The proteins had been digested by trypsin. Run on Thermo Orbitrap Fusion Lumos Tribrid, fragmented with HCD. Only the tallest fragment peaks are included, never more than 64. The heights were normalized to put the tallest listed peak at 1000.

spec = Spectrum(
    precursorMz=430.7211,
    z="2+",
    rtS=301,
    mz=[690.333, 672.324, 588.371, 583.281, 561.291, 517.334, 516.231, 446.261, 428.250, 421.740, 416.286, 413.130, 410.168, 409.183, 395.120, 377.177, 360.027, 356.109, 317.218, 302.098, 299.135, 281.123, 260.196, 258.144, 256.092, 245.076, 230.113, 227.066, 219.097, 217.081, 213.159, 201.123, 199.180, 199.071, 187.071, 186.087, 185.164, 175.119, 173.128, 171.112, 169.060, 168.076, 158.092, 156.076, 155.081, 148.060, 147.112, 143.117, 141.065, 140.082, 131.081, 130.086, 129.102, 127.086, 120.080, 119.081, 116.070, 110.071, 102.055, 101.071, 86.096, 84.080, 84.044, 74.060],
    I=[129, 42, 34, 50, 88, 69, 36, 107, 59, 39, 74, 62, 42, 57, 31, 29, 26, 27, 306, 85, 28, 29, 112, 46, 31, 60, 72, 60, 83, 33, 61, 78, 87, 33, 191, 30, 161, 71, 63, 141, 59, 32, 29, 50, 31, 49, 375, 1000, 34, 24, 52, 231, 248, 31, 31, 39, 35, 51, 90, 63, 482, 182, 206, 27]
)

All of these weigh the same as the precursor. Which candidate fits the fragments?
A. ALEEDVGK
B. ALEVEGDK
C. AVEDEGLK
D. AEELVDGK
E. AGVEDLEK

Answer: C (AVEDEGLK). Matched fragment ions of the b and y series: 1 for A, 1 for B, 7 for C, 1 for D and 1 for E.

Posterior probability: 99%
Ion assignments: imm E-H2O (84.044), imm K-NH3 (84.080), imm L/I (86.096), imm E (102.055), y1-H2O (129.102), y1-NH3 (130.086), a2 (143.117), y1 (147.112), int. EG-H2O (169.060), b2 (171.112), int. EG (187.071), int. ED-CO (217.081), int. ED-H2O (227.066), int. ED (245.076), y2 (260.196), int. DEG (302.098), y3 (317.218), y4-H2O (428.250), y4 (446.261), y5 (561.291), y6-H2O (672.324), y6 (690.333)